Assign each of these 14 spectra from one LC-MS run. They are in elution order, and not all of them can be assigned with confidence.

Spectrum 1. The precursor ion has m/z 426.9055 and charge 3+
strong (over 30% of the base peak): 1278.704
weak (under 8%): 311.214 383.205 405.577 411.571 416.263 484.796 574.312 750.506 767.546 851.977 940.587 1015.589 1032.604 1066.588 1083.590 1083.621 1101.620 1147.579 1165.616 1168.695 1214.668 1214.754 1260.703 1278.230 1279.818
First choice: no peptide assigned

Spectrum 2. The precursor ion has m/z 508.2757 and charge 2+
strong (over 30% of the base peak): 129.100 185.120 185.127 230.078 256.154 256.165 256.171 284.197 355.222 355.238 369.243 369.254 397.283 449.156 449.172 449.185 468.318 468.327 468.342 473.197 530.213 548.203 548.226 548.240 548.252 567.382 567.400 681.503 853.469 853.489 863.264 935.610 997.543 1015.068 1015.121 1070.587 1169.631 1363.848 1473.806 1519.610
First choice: IAALVVDNGSG (highly likely, 90%)
Error: +2.2 ppm | Share of listed intensity explained: 32% | Protein match: Actin, cytoplasmic 1 (ACTB, P60709)
Assignments: y5 449.156; y6 548.226; b2 185.127; b3 256.165; b4 369.254; b5 468.318; b6 567.382; b9 853.469; y6-H2O 530.213; ALV internal 284.197

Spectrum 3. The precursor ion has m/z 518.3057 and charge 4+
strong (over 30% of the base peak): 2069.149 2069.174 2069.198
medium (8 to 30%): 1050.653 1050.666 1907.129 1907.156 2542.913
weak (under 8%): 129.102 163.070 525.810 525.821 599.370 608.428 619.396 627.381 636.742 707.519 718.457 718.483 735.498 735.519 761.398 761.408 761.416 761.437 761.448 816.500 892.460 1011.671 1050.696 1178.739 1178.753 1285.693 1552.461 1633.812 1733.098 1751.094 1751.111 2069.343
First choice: RRPIIVISDKMLRSLESG (highly likely, 90%)
Error: +7.6 ppm | Share of listed intensity explained: 13% | Protein match: Tumor necrosis factor alpha-induced protein 3 (TNFAIP3, P21580)
Assignments: y2 163.070; y7 761.416; y8 892.460; b6 735.498; b9 1050.653; b9^2 525.821; b10 1178.739; b5-NH3 619.396; b6-NH3 718.483

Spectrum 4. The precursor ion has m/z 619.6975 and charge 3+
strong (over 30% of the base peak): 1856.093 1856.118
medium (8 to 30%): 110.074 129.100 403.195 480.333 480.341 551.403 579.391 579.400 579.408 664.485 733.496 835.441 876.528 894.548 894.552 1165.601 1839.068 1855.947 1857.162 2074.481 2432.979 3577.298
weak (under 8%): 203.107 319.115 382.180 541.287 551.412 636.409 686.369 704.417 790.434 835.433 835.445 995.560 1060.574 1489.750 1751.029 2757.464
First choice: RPIIVISDKMLRSLES (highly likely, 90%)
Error: +8.2 ppm | Share of listed intensity explained: 16% | Protein match: Tumor necrosis factor alpha-induced protein 3 (TNFAIP3, P21580)
Assignments: y6 704.417; y7 835.433; y10 1165.601; b4 480.333; b5 579.400; b8 894.548; b15^2 876.528; y9-H2O 1060.574; a5 551.403

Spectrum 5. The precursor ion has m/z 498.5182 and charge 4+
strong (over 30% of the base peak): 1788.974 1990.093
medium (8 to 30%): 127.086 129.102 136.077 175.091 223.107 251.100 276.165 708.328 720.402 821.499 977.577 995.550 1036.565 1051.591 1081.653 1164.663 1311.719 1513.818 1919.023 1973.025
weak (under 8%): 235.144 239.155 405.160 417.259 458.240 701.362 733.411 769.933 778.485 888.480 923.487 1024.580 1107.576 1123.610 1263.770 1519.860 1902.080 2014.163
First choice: AMSYVKDDIFRIYIKE (highly likely, 90%)
Error: +10.2 ppm | Share of listed intensity explained: 40% | Protein match: Sequestosome-1 (SQSTM1, Q13501)
Assignments: y2 276.165; y6 821.499; y8 1081.653; y10 1311.719; y11^2 720.402; y12^2 769.933; y14 1788.974; y15-H2O 1902.080; a2 175.091; IFR internal 417.259; Y immonium 136.077

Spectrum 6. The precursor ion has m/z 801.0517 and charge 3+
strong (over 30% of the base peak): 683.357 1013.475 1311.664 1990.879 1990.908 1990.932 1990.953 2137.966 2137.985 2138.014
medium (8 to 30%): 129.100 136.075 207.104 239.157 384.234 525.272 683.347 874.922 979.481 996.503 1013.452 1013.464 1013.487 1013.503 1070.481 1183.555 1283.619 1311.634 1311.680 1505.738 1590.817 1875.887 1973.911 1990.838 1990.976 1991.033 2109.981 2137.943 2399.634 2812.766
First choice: RNLPSDSQDLGQHGLEEDFML (highly likely, 90%)
Error: +13.2 ppm | Share of listed intensity explained: 13% | Protein match: Serglycin (SRGN, P10124)
Assignments: b2^2 136.075; b3 384.234; b6 683.347; b9 1013.464; b11 1183.555; b12 1311.634; b14 1505.738; b18-H2O 1973.911; a12 1283.619

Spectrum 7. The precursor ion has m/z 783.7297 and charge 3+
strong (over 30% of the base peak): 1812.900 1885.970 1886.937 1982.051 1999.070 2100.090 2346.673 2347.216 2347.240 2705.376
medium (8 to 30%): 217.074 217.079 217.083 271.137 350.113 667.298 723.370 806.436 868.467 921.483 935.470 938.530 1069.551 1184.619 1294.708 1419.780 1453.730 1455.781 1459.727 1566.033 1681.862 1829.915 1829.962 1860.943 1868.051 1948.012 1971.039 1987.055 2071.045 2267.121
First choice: PLKNQDEINKNVMSAFGLTDD (highly likely, 90%)
Error: +15.1 ppm | Share of listed intensity explained: 23% | Protein match: Protein TFG (TFG, Q92734)
Assignments: y3 350.113; y6 667.298; b8 938.530; b11 1294.708; b14^2 806.436; b16 1829.915; b17 1886.937; b8-NH3 921.483; b16-NH3 1812.900; b17-NH3^2 935.470; b18-H2O 1982.051

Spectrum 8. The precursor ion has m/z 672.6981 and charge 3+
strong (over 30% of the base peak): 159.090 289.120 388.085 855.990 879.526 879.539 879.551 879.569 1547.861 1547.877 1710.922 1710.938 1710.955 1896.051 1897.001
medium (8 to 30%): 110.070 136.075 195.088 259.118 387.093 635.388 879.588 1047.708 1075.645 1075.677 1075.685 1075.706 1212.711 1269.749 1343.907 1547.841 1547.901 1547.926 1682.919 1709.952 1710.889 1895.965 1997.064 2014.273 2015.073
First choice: KPRAIVVDPVHGFMYWT (highly likely, 90%)
Error: +13.6 ppm | Share of listed intensity explained: 38% | Protein match: Low-density lipoprotein receptor (LDLR, P01130)
Assignments: b8 879.539; b10 1075.677; b11 1212.711; b12 1269.749; b12^2 635.388; b14 1547.861; b15 1710.922; b15^2 855.990; b16 1897.001; a15 1682.919; H immonium 110.070; Y immonium 136.075; W immonium 159.090

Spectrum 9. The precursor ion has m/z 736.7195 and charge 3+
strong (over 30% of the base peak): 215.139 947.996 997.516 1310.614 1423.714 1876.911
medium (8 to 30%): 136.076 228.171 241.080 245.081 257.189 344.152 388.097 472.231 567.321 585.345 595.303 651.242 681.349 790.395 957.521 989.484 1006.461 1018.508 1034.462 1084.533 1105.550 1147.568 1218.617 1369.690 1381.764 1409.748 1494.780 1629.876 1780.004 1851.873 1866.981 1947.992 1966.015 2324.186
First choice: EDVKIYLDENYERINVPV (highly likely, 90%)
Error: +11.6 ppm | Share of listed intensity explained: 45% | Protein match: Integral membrane protein 2C (ITM2C, Q9NQX7)
Assignments: y2 215.139; b2 245.081; b3 344.152; b4 472.231; b5 585.345; b9 1105.550; b15^2 947.996; b16^2 997.516; b5-H2O 567.321; b15-H2O 1876.911; VK internal 228.171; Y immonium 136.076

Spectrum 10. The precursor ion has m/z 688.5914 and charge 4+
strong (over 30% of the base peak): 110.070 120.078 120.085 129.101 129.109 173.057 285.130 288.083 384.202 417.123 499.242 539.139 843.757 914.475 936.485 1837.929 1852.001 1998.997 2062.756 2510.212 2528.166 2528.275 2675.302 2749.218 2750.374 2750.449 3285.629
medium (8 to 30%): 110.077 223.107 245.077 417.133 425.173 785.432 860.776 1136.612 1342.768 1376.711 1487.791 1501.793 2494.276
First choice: DGDEIFHVDMAKKETVWRLEEFG (highly likely, 90%)
Error: +12.9 ppm | Share of listed intensity explained: 29% | Protein match: HLA class II histocompatibility antigen, DR alpha chain (HLA-DRA, P01903)
Assignments: y2 223.107; y7 936.485; y9 1136.612; b2 173.057; b3 288.083; b4 417.123; b21^3 843.757; y11-NH3 1376.711; FHV internal 384.202; H immonium 110.070; F immonium 120.078

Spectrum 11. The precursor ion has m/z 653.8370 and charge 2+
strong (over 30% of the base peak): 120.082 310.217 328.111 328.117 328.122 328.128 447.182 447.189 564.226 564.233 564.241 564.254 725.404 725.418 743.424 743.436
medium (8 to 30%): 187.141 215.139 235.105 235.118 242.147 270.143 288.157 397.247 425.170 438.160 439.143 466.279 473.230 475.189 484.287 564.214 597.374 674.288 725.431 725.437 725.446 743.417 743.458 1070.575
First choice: LTISSLQPDDFA (highly likely, 90%)
Error: +10.9 ppm | Share of listed intensity explained: 42%
Assignments: y5 564.233; b2 215.139; b7 743.424; b10 1070.575; y6-H2O 674.288; b3-H2O 310.217; b4-H2O 397.247; b5-H2O 484.287; b6-H2O 597.374; b7-H2O 725.418; a2 187.141; ISS-H2O internal 270.143; ISS internal 288.157; PDD internal 328.111; PDDF internal 475.189; F immonium 120.082

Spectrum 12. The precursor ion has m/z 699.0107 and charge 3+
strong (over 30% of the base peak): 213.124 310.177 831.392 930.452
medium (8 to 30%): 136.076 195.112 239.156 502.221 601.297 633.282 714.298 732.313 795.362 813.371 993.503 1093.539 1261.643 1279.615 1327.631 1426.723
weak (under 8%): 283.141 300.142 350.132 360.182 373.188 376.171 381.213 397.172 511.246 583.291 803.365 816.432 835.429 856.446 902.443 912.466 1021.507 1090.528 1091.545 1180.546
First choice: VPTTSDTEVYGEFYPVPPP (highly likely, 90%)
Error: +12.8 ppm | Share of listed intensity explained: 63% | Protein match: NEDD4 family-interacting protein 2 (NDFIP2, Q9NV92)
Assignments: y2 213.124; y3 310.177; y7 816.432; b6 601.297; b8 831.392; b9 930.452; b10 1093.539; b12 1279.615; y2-H2O 195.112; b4-H2O 381.213; b6-H2O 583.291; b8-H2O 813.371; b9-H2O 912.466; PTTSD internal 502.221; Y immonium 136.076

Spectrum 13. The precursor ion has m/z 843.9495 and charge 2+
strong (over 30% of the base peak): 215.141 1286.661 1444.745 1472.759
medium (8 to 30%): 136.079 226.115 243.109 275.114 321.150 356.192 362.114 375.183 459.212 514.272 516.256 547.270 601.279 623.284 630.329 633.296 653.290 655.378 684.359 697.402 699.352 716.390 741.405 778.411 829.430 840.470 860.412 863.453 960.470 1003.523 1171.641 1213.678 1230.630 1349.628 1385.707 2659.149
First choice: [Acetyl]-AEITNIRPSFDVSPV (almost certain, 99%)
Error: +13.0 ppm | Share of listed intensity explained: 57% | Protein match: Synaptotagmin-11 (SYT11, Q9BT88)
Assignments: y2 215.141; y5 516.256; y9 1003.523; y11 1230.630; y13 1444.745; b3 356.192; b6 684.359; b7 840.470; b10 1171.641; b11 1286.661; b12 1385.707; b13 1472.759; y8-H2O 829.430; y14-H2O^2 778.411; PSFDVS internal 633.296

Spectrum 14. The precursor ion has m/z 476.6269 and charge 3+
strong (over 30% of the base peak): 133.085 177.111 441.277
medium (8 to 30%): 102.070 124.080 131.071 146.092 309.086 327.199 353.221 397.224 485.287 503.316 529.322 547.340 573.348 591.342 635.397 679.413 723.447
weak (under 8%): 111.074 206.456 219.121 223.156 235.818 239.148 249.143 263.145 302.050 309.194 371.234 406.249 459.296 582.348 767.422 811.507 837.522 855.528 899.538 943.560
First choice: unassigned

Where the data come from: This one is from Homo sapiens. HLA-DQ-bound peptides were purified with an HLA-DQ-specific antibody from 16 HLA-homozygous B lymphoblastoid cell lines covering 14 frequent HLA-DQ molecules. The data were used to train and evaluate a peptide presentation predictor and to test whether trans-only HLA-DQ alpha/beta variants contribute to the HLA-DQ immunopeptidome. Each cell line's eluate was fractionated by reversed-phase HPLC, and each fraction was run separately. The sample: run type: fraction series; strain: IHW09023; material: HLA-homozygous B lymphoblastoid cells; medium: RPMI with 15% fetal bovine serum and sodium pyruvate; extract: HLA-DQ-bound peptides (SPVL3 antibody affinity eluate); fraction: RP-HPLC fraction 24. The peptides went into the measurement without being digested by a protease. The mass spectrometer was TripleTOF 5600.